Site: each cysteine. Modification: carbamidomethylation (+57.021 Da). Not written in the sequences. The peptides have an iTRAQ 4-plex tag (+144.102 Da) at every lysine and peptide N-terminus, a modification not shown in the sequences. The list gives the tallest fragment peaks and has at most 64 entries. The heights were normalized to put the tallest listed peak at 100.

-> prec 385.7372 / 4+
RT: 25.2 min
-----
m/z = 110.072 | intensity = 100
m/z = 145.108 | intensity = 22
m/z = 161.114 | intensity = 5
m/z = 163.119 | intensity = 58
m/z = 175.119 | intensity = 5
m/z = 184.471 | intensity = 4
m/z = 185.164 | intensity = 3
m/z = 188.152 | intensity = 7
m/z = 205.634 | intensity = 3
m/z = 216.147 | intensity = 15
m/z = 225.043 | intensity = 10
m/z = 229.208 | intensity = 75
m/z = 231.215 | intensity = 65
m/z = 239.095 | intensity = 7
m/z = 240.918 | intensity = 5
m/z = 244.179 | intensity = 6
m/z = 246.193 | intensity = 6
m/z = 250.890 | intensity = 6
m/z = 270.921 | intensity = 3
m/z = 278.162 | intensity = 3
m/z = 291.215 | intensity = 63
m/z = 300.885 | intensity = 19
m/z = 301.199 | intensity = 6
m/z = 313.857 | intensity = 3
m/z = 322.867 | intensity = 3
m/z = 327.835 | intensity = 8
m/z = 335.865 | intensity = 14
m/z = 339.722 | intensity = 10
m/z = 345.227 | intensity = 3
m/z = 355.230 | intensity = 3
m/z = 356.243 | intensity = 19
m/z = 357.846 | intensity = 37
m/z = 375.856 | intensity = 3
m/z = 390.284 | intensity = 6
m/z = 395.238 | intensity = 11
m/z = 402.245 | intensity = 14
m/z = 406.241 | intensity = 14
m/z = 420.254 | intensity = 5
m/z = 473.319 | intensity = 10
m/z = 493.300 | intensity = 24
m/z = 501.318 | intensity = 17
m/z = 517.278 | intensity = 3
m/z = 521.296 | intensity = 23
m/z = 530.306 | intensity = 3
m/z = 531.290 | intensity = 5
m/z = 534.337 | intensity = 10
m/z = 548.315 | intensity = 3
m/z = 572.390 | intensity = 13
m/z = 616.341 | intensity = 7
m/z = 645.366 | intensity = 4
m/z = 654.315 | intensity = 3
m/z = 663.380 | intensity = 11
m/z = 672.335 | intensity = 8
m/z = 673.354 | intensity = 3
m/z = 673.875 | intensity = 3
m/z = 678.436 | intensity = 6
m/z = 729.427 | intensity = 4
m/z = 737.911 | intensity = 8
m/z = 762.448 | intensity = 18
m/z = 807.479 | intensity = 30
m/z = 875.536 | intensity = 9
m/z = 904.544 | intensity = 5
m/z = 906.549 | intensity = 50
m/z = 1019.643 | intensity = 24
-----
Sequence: APAHLVEKDK - high
PTMs: only the fixed ones
Monoisotopic mass: 1538.9146 Da
Error: +3.3 ppm
Backbone bonds with an ion: 7 of 9
Neutral mass: 1538.920 Da
What each peak is: 110.072 = H immonium | 145.108 = cleaved tag | 188.152 = a1 | 216.147 = b1 | 291.215 = y1 | 339.722 = y3^2+ | 356.243 = a3 | 395.238 = y4-18^2+ | 402.245 = int EK | 406.241 = y2 | 493.300 = a4 | 501.318 = y6-18^2+ | 521.296 = b4 | 616.341 = int VEKD | 678.436 = y3 | 807.479 = y4 | 906.549 = y5 | 1019.643 = y6

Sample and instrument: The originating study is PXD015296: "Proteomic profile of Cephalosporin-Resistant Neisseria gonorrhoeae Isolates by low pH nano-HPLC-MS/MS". Organism: Neisseria gonorrhoeae. Recorded for this sample: material: cells; medium: GC agar; time: 20 h growth; extract: whole-cell lysate, tryptic peptides; itraq channels: reference strain ATCC 49226 (114) and three cephalosporin-resistant clinical isolates (115, 116, 117). enzyme=trypsin. Measured on Q Exactive.